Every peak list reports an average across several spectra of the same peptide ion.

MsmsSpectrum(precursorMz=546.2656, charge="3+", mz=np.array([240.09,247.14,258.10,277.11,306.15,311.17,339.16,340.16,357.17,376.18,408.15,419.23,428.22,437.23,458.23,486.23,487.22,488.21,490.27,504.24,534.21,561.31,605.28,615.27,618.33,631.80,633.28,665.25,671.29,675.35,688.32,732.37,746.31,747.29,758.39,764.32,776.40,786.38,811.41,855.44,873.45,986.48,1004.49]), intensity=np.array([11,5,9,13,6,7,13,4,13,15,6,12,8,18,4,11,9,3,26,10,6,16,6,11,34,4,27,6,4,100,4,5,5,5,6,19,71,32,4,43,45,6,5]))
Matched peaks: 240.09 b2-H2O | 247.14 internal VF | 258.10 b2 | 277.11 internal FE | 306.15 y2 | 339.16 b3-H2O | 340.16 b3-H2O isotope | 357.17 b3 | 376.18 internal VFE | 408.15 internal FEM | 419.23 y3 | 428.22 y9-H2O^2+ | 437.23 y9^2+ | 486.23 b4-H2O | 487.22 b4-NH3 | 488.21 b4-NH3 isotope | 490.27 y4 | 504.24 b4 | 561.31 y5 | 605.28 a5 | 615.27 b5-H2O | 618.33 y6 | 631.80 y12-H2O^2+ | 633.28 b5 | 675.35 y7 | 746.31 b6-H2O | 747.29 b6-NH3 | 758.39 y8-H2O | 764.32 b6 | 776.40 y8 | 855.44 y9-H2O | 873.45 y9 | 986.48 y10-H2O | 1004.49 y10
Rank 1: EQVFEMPTGGAAIMR
How sure: 99%
Calculated monoisotopic mass: 1635.7749 Da
Bond coverage: 12 of 14
Order taken from the database: E1-Q2, M14-R15

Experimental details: Biological source: Zea mays. MS/MS fragmentation: CID.